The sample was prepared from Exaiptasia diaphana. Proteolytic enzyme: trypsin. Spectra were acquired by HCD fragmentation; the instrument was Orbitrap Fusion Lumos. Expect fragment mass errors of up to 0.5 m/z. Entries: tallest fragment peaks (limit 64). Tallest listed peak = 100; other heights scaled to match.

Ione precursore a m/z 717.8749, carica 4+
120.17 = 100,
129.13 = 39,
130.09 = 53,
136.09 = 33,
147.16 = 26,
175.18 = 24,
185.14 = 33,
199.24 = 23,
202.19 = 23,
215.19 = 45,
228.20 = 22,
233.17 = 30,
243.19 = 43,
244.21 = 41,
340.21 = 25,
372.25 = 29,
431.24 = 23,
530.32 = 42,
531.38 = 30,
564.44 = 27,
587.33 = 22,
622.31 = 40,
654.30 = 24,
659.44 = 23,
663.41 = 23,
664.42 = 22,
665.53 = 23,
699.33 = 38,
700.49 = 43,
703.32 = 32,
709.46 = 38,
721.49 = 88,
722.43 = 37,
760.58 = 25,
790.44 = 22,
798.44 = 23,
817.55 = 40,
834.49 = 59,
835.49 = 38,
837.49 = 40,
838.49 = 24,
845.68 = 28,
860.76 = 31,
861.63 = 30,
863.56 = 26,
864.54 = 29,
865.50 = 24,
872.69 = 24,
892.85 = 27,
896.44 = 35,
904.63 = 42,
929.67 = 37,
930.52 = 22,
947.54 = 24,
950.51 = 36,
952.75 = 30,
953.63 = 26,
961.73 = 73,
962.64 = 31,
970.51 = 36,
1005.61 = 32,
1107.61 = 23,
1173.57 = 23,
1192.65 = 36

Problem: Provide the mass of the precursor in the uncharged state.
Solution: First m/z − 1.00728, then × 4: 2867.470 Da.

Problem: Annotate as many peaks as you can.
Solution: y(1) = 175.18, y(4) = 564.44, y(5) = 663.41, y(8) = 1005.61, y(11)(2+) = 659.44, y(13)(2+) = 760.58, y(14)(2+) = 817.55, y(15)(2+) = 860.76, y(16)(2+) = 904.63, y(17)(2+) = 961.73, b(5) = 622.31, b(6) = 721.49, b(7) = 834.49, b(8) = 947.54, b(2)-H2O = 233.17, y(12)(2+) or b(6)-H2O = 703.32, b(6) 13C = 722.43, b(7) 13C = 835.49

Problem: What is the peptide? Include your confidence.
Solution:
1) LHELEVLLNSSNDSIAKDNLVEM(ox)LR (confident)